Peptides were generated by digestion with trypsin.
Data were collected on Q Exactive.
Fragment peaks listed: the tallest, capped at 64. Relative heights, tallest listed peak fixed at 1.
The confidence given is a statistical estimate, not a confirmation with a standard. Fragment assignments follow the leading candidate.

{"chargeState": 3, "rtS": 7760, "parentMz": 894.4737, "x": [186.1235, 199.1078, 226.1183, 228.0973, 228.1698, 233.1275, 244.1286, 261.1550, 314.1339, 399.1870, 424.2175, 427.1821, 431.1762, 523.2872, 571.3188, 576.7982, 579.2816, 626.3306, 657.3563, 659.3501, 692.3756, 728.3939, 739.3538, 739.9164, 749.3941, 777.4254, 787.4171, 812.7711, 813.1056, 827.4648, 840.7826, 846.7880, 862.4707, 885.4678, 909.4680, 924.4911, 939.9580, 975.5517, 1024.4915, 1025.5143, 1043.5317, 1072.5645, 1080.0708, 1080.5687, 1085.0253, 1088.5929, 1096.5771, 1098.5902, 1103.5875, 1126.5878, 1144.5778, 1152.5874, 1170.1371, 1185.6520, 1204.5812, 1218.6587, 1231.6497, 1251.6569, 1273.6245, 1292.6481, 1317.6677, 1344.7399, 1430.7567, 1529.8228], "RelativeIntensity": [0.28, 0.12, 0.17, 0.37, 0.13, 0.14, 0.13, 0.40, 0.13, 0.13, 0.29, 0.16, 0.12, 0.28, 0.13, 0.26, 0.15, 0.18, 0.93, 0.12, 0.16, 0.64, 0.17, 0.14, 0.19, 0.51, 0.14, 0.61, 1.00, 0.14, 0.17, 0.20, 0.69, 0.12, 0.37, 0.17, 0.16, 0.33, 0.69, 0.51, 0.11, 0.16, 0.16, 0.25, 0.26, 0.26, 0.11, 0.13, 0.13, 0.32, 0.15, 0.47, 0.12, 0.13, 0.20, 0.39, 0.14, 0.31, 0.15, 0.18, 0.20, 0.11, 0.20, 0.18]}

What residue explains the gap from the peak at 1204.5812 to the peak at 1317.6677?
The gap amounts to 113.0865; the matching residue is leucine or isoleucine (L/I) at residue mass 113.0841.

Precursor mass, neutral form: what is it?
By the relation M = (m/z − 1.00728) × 3, M is 2680.399 Da.

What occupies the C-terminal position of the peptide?
Lysine (K)

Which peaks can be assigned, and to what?
y2 +NK at 261.1550 | y3 +Y at 424.2175 | y4 +V at 523.2872 | y6 +TD at 739.3538 | y8 +GL at 909.4680 | y9 +D at 1024.4915 | y10 +K at 1152.5874 | y10^2 at 576.7982 | y11 +V at 1251.6569 | y11^2 at 626.3306 | y20^2 at 1088.5929 | y21^2 +Y at 1170.1371 | y22^2 +P at 1218.6587 | y22^3 at 812.7711 | b12 at 1204.5812 | b13 +L at 1317.6677 | b14 +I at 1430.7567 | b15 +V at 1529.8228 | b21^2 at 1080.0708 | y2-17 at 244.1286 | b3-18 at 228.0973 | y22^3 isotope at 813.1056 | b21^2 isotope at 1080.5687

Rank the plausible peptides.
#1 GSTPYGGVKLEDLIVKDGLTDVYNK | 0.99